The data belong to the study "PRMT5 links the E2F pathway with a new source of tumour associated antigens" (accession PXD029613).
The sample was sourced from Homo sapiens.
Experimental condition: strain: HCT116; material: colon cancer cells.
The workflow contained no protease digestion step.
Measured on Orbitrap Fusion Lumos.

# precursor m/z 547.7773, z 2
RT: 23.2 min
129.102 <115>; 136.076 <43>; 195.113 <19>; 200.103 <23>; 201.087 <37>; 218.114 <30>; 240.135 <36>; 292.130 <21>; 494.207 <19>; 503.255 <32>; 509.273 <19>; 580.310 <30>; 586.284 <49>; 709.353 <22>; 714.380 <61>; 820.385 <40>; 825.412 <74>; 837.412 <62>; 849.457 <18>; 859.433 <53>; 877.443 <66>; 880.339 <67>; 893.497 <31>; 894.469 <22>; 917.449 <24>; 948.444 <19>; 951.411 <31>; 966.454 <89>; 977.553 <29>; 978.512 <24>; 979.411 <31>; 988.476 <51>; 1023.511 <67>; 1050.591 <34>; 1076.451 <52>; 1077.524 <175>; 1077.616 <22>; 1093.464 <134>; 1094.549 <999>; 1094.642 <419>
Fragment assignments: 218.114 is y2, 509.273 is y4, 580.310 is y5, 709.353 is y6, 837.412 is y7, 966.454 is y8, 586.284 is b5, 714.380 is b6, 877.443 is b7, 503.255 is b8²⁺, 200.103 is y2-H2O, 201.087 is y2-NH3, 820.385 is y7-NH3, 948.444 is y8-H2O, 240.135 is b2-H2O, 859.433 is b7-H2O, 988.476 is b8-NH3, 1094.549 is prec, 136.076 is imm Y
Assignment: KEQEAKYQA (prob. 99%)
Share of listed intensity explained: 55%
Bonds covered: 8 of 8
Precursor neutral mass: 1093.540 Da
Order taken from the database: none